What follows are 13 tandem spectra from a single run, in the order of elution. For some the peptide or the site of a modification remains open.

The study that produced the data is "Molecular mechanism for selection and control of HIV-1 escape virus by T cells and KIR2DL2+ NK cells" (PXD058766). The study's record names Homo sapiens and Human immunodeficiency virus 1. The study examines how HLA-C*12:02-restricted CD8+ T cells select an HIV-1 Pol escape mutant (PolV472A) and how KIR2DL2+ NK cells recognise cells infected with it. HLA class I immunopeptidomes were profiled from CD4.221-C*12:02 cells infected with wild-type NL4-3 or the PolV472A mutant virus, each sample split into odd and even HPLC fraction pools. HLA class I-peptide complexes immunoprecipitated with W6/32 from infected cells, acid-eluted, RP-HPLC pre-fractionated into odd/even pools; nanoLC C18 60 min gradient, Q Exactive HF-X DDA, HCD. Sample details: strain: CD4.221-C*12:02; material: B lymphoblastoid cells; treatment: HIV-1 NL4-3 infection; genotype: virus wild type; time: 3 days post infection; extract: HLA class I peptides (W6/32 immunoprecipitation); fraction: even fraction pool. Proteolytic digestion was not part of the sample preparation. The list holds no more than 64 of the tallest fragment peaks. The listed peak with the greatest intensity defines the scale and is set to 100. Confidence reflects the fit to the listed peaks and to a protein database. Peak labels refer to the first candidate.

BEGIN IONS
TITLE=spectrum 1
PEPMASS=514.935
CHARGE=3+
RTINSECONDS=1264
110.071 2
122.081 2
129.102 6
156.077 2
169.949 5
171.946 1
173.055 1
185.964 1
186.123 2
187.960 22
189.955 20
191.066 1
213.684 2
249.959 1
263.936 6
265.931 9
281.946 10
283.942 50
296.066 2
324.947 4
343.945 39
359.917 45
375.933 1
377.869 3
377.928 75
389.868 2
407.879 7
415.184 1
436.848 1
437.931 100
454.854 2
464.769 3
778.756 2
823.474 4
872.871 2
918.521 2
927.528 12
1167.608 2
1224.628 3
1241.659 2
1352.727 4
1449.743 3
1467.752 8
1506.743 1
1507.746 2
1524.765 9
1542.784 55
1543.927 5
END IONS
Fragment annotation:
y2 +DG: 191.066
b7: 823.474
b10 +NTE: 1167.608
b11 +G: 1224.628
b12 +K: 1352.727
b13 +D: 1467.752
y2-H2O: 173.055
b13-H2O: 1449.743
precursor: 1542.784
Peptide matches:
  PKRKSPENTEGKDG [0.90]

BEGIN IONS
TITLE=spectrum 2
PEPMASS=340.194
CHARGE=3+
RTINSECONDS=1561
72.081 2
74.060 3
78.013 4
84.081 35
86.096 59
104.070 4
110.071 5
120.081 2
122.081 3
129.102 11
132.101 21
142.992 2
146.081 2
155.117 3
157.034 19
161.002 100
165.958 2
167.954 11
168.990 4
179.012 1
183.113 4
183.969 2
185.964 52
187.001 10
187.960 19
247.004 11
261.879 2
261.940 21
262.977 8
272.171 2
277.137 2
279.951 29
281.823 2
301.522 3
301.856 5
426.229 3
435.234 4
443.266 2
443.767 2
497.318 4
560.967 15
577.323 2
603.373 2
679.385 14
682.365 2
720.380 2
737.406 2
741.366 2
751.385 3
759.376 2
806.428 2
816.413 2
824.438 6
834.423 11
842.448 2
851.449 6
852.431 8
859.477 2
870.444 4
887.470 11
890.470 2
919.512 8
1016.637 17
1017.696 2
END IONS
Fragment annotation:
y1 +L: 132.101
y8: 890.470
b8: 887.470
b2-NH3: 183.113
b6-NH3: 682.365
b8-NH3: 870.444
b8-H2O 2+: 435.234
a8: 859.477
immonium T: 74.060
immonium K-NH3: 84.081
immonium L/I: 86.096
immonium H: 110.071
immonium F: 120.081
Peptide matches:
  KAFKHSSTL [0.70]

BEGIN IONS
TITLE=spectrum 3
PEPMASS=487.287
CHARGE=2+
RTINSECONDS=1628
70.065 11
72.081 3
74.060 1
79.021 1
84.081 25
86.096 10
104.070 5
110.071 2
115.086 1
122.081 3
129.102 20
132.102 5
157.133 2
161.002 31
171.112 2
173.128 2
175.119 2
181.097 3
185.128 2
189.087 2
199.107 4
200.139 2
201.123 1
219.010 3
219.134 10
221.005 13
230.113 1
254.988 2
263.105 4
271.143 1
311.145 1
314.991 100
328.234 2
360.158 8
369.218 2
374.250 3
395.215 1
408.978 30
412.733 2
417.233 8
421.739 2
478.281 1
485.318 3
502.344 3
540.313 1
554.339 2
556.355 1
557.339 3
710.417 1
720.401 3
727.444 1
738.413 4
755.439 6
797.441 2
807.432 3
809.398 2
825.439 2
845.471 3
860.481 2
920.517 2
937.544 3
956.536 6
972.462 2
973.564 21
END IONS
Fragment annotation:
y1 +L: 132.102
y2 +S: 219.134
y4 +PT: 417.233
y8: 845.471
b2 +KA: 200.139
b3 +K: 328.234
b5 +TQ: 557.339
b7 +PT: 755.439
b8 2+ +S: 421.739
y2-H2O: 201.123
b5-NH3: 540.313
b7-NH3: 738.413
b7-H2O 2+: 369.218
b8-NH3: 825.439
b8-H2O 2+: 412.733
a7: 727.444
precursor-H2O 2+: 478.281
precursor: 973.564
immonium P: 70.065
immonium T: 74.060
immonium K-NH3: 84.081
immonium L/I: 86.096
Peptide matches:
  KAKTQPTSL [0.99]

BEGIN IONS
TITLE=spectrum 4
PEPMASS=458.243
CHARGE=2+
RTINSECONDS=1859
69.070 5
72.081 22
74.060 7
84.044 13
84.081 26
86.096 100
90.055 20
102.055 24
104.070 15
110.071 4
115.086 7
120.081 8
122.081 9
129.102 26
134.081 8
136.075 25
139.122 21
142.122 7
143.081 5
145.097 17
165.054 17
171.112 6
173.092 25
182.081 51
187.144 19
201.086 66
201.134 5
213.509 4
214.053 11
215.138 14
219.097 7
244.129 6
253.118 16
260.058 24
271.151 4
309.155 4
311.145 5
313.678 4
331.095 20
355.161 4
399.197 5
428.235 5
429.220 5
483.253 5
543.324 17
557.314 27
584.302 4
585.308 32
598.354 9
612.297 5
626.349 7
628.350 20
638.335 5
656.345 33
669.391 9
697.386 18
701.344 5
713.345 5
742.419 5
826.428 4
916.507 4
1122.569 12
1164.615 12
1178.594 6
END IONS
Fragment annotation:
y1 +A: 90.055
y2 +E: 219.097
y7: 701.344
b2 +IT: 215.138
b6: 626.349
b6 2+: 313.678
b7 +A: 697.386
b8 +E: 826.428
y2-H2O: 201.086
a2: 187.144
a6: 598.354
a7: 669.391
int(DPAA): 355.161
immonium T: 74.060
immonium E-H2O: 84.044
immonium K-NH3: 84.081
immonium L/I: 86.096
immonium E: 102.055
Peptide matches:
  ITKDPAAEA [0.95]

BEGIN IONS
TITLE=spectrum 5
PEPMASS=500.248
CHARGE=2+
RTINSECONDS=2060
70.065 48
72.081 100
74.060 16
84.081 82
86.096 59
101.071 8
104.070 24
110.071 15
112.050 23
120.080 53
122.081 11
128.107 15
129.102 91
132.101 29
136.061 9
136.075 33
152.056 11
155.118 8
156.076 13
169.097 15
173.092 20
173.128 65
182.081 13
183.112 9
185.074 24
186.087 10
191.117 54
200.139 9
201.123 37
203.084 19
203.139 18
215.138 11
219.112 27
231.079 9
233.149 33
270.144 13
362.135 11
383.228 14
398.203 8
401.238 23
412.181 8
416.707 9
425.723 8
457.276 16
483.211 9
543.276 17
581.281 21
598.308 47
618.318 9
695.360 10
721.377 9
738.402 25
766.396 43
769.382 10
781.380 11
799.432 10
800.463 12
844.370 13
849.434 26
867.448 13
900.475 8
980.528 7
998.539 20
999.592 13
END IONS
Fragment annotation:
y6: 618.318
y7 +Y: 781.380
b2 +FA: 219.112
y2-H2O: 173.092
a2: 191.117
immonium T: 74.060
immonium K-NH3: 84.081
immonium Q: 101.071
immonium F: 120.080
immonium Y: 136.075
Peptide matches:
  FAYGQNKTA [0.90]

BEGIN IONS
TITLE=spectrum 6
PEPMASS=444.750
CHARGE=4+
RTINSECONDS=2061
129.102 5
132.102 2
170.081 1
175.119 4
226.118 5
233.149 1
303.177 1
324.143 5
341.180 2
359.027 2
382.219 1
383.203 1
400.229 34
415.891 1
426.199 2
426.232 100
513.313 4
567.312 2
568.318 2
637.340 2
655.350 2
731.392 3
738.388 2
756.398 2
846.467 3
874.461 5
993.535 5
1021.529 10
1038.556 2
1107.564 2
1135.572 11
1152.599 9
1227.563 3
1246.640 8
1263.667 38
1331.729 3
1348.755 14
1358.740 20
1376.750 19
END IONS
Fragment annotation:
y1 +R: 175.119
y2 +Q: 303.177
y3 +P: 400.229
y4 +L: 513.313
b7: 874.461
b8 +F: 1021.529
b8 3+: 341.180
b9 +N: 1135.572
b10 +K: 1263.667
b11 +L: 1376.750
y3-H2O: 382.219
y3-NH3: 383.203
b10-NH3: 1246.640
b11-H2O: 1358.740
a7: 846.467
a8: 993.535
a11: 1348.755
int(PQ): 226.118
Peptide matches:
  RQFRSQAFNKLPQR [0.99]

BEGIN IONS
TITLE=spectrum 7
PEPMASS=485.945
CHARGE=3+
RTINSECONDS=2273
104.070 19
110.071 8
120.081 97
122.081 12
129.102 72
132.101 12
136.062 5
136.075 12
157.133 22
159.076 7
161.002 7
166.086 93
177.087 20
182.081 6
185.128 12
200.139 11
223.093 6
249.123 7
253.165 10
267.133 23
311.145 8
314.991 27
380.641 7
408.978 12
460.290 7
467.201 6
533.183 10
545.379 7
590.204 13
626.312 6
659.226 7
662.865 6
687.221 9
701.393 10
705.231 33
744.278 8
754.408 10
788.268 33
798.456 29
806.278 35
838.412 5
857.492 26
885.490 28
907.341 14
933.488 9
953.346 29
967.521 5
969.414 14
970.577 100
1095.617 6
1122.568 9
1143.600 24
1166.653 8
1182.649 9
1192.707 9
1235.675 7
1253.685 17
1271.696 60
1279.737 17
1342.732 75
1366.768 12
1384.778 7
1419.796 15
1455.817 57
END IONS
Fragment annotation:
y2 +SA: 177.087
y6: 626.312
y7 +K: 754.408
y10 +FLE: 1143.600
y11 +K: 1271.696
y12 +A: 1342.732
b2 +LA: 185.128
b4 +KF: 460.290
b10: 1192.707
b11 +S: 1279.737
b12 +S: 1366.768
y2-H2O: 159.076
y11-H2O: 1253.685
y12-H2O 2+: 662.865
a2: 157.133
precursor: 1455.817
immonium F: 120.081
immonium Y: 136.075
Peptide matches:
  LAKFLEKKYASSA [0.99]

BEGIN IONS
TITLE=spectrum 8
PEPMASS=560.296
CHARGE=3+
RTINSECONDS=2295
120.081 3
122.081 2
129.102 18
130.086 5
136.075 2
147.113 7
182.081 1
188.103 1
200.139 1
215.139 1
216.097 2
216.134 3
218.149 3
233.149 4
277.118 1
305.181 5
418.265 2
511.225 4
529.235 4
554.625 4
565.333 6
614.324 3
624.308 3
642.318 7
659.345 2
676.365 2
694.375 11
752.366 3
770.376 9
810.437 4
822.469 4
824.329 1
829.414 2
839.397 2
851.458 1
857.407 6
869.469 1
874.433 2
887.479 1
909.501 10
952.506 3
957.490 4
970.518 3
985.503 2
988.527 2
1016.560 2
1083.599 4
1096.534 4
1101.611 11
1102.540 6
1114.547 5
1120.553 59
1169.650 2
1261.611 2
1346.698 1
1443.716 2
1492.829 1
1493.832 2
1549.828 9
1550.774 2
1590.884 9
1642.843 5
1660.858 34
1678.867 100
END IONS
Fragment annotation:
y1 +K: 147.113
y2 +A: 218.149
y3 +S: 305.181
y4 +L: 418.265
y5 +F: 565.333
y6 +E: 694.375
y7 +K: 822.469
y8 +S: 909.501
y13: 1549.828
b4: 529.235
b5 +L: 642.318
b6 +Q: 770.376
b7 +S: 857.407
b8 +K: 985.503
b9 +E: 1114.547
b10 +F: 1261.611
y1-H2O: 129.102
y1-NH3: 130.086
y2-H2O: 200.139
y6-H2O: 676.365
b4-H2O: 511.225
b5-H2O: 624.308
b6-H2O: 752.366
b7-H2O: 839.397
b9-H2O: 1096.534
b12-H2O: 1443.716
a2: 216.097
a5: 614.324
a7: 829.414
precursor: 1678.867
immonium F: 120.081
Peptide matches:
  ENRELQSKEFLSAK [0.99]

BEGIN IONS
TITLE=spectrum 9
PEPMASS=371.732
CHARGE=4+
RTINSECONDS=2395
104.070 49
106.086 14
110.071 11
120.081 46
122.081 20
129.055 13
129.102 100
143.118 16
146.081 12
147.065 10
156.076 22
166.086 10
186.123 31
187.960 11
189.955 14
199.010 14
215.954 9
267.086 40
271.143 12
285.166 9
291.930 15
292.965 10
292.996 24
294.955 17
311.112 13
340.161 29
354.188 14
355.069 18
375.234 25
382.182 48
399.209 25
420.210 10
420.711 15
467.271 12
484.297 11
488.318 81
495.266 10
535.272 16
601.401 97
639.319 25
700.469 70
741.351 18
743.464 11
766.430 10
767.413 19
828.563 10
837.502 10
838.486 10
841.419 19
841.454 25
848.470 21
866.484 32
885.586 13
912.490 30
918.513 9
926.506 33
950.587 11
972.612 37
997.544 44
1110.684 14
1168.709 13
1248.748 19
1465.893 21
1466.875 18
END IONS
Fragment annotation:
y3 +RVT: 375.234
y4 +L: 488.318
y5 +I: 601.401
y6 +V: 700.469
y7 +K: 828.563
y8 +G: 885.586
y9 +S: 972.612
b2 +QR: 285.166
b3 +N: 399.209
b3-NH3: 382.182
b4-NH3: 495.266
b6-NH3: 639.319
b7-H2O: 766.430
b7-NH3: 767.413
b8-NH3: 866.484
b11-NH3: 1248.748
Peptide matches:
  QRNLSGKVILRVT [0.99]

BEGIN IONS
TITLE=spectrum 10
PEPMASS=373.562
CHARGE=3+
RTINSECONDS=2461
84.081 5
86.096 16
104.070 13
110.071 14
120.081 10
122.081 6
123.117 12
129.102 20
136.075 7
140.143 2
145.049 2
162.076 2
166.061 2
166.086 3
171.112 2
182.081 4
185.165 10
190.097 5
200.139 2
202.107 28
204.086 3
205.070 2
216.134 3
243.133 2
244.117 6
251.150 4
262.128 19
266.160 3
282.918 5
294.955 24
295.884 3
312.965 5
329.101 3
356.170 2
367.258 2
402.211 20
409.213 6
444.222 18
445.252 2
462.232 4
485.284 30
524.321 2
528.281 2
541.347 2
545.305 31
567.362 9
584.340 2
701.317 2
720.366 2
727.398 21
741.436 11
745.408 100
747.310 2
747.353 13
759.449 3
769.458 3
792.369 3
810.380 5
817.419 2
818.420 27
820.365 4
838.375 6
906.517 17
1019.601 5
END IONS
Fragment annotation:
y1 +F: 166.086
y4 +FSK: 528.281
y6 +KI: 769.458
y7 +H: 906.517
y8 +I: 1019.601
y7-NH3 2+: 445.252
a2: 185.165
immonium K-NH3: 84.081
immonium L/I: 86.096
immonium H: 110.071
immonium F: 120.081
Peptide matches:
  VIHKIFSKF [0.90]

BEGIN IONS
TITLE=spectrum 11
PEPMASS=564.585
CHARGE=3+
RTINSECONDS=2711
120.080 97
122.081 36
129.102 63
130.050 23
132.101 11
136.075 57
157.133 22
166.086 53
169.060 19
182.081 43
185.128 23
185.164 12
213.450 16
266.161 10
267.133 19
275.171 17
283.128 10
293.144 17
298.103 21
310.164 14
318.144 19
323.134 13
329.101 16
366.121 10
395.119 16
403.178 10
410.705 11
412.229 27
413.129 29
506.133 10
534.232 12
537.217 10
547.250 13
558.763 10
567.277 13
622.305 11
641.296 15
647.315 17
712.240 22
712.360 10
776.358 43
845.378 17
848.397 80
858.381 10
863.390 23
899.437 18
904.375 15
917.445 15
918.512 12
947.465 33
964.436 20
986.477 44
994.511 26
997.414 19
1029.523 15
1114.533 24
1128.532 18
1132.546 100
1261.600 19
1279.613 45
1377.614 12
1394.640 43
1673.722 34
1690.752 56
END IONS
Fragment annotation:
y2 +KQ: 275.171
y3 +H: 412.229
y5 +ND: 641.296
y9: 1132.546
y10 +F: 1279.613
y11 +D: 1394.640
b2 +[Gln->pyro-Glu]-QG: 169.060
b3 +E: 298.103
b4 +D: 413.129
b8: 904.375
y1-NH3: 130.050
y9-H2O: 1114.533
y10-H2O: 1261.600
y11-NH3: 1377.614
b4-H2O: 395.119
immonium F: 120.080
Peptide matches:
  [Gln->pyro-Glu]-QGEDFSRTFNDHKQ [0.99]

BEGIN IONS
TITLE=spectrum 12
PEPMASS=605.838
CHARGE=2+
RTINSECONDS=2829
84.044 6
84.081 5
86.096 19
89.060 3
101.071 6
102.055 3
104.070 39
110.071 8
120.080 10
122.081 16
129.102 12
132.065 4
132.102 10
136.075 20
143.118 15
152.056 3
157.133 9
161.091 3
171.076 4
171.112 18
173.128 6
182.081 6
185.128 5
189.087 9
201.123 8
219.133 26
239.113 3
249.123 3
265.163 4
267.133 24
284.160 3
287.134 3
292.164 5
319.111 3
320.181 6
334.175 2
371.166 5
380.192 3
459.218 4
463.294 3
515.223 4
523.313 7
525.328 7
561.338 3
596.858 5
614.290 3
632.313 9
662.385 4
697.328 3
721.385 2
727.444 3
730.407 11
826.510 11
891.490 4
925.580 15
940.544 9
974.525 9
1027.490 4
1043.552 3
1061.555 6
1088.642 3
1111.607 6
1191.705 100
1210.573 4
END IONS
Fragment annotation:
y1 +L: 132.102
y2 +S: 219.133
y3 +T: 320.181
b2 +VA: 171.112
b3 +Y: 334.175
b5 +KV: 561.338
b6 +T: 662.385
b8 +TQ: 891.490
y2-H2O: 201.123
b9-H2O: 974.525
b10-H2O: 1061.555
a2: 143.118
immonium Q-NH3: 84.044
immonium K-NH3: 84.081
immonium L/I: 86.096
immonium Q: 101.071
immonium Y: 136.075
Peptide matches:
  VAYKVTTQTSL [0.99]

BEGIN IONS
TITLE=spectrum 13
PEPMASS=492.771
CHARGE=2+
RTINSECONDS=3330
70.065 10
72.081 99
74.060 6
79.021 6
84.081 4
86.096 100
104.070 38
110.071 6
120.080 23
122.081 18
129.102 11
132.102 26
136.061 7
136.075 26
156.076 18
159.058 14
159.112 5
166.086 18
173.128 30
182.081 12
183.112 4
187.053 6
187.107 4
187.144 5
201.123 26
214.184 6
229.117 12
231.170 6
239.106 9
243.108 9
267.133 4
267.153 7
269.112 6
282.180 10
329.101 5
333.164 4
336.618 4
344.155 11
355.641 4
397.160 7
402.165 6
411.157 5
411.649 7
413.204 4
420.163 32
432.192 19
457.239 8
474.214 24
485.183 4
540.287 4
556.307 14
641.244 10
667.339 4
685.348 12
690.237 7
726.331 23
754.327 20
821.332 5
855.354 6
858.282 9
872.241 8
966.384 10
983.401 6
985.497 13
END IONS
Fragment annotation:
y1 +H: 156.076
y2 +S: 243.108
y3 +T: 344.155
y4 +L: 457.239
y5 +V: 556.307
y6 +E: 685.348
b2 +LS: 201.123
y6-H2O: 667.339
b2-H2O: 183.112
b3-H2O: 282.180
a2: 173.128
immonium V: 72.081
immonium T: 74.060
immonium L/I: 86.096
immonium H: 110.071
Peptide matches:
  LSVEVLTSH [0.99]